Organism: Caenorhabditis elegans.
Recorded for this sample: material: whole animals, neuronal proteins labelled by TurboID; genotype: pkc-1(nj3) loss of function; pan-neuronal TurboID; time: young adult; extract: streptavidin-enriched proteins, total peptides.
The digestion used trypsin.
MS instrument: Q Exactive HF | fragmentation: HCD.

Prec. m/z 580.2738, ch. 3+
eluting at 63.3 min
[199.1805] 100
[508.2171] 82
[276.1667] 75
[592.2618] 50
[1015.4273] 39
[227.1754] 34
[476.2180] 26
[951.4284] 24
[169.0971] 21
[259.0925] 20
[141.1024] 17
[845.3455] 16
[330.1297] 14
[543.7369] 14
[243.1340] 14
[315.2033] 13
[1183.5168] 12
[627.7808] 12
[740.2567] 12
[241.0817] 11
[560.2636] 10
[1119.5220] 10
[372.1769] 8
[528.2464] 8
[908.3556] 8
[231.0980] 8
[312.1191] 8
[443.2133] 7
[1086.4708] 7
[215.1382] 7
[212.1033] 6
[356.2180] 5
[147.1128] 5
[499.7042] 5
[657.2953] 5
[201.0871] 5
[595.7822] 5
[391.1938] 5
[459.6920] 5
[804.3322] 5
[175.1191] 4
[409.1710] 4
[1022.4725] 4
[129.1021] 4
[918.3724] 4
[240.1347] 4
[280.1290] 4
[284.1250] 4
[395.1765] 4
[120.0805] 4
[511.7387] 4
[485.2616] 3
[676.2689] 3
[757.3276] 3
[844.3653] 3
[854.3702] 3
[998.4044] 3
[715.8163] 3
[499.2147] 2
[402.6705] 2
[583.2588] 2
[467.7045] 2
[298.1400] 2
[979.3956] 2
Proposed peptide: IIEEAPAPNM(ox)EHDTR
Confidence: 99%
Modifications: oxidation on M10
Formula: C72H115N21O27S
Precursor mass error: +0.2 ppm
Explained intensity: 88%
Backbone bonds with an ion: 12 of 14
From protein: Methylcrotonoyl-CoA carboxylase subunit alpha, mitochondrial (mccc-1, O45430)
Peak annotations: int AP-28 141.10 | int AP 169.10 | y1 175.12 | a2 199.18 | int EA 201.09 | int PN 212.10 | int IE-28 215.14 | b2 227.18 | int EE-28 231.10 | int APA 240.13 | int EE-18 241.08 | int IE 243.13 | int EE 259.09 | y2 276.17 | int EAP-18 280.13 | int EAP 298.14 | int EEA-18 312.12 | int EEA 330.13 | b3 356.22 | int IEE 372.18 | y3 391.19 | y6^2+ 402.67 | int IEEA 443.21 | y7^2+ 459.69 | y8-64^2+ 476.22 | b4 485.26 | y8-18^2+ 499.21 | y8-17^2+ 499.70 | y8^2+ 508.22 | y9-64^2+ 511.74 | y9^2+ 543.74 | y10-64^2+ 560.26 | y10-18^2+ 583.26 | y10^2+ 592.26 | y11-64^2+ 595.78 | y11^2+ 627.78 | y5 657.30 | y6 804.33 | y7-64 854.37 | y7 918.37 | y8-64 951.43 | y8-17 998.40 | y8 1015.43 | y9-64 1022.47 | y9 1086.47 | y10-64 1119.52 | y10 1183.52